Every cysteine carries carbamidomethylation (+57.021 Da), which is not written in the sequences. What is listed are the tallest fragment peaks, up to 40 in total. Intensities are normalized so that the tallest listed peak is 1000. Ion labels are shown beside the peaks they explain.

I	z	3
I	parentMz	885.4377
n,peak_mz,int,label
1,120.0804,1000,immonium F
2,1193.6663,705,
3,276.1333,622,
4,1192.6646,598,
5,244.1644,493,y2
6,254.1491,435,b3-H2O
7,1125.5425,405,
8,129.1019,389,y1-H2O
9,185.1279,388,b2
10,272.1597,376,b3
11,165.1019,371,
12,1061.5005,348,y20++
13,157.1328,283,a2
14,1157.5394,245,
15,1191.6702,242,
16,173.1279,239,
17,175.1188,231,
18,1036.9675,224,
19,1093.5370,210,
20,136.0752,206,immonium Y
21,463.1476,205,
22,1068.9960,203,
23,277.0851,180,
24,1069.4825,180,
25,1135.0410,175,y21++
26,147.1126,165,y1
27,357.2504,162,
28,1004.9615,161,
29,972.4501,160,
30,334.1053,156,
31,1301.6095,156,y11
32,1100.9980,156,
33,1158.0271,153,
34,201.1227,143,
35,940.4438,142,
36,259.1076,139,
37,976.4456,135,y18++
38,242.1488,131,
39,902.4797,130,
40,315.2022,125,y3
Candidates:
- LASLFGLDQAAAGHGNEFFQYTAPK via the M+1 peak (prob. 90%)
Matched intensity: 42%; Backbone bonds with an ion: 9 of 24; Taxon: Homo sapiens; Observed mass: 2653.291 Da (M+1 peak); Order not fixed by the main ion series: L1-A2, G6-L7, D8-H14, G15-T22

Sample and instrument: Species: Homo sapiens. Sample conditions: material: integrin adhesion complexes from keratinocytes; time: 72 h culture; extract: DTBP-crosslinked integrin adhesion complex isolation, in-gel trypsin digestion. enzyme=trypsin. The experiment used Q Exactive HF as its mass spectrometer.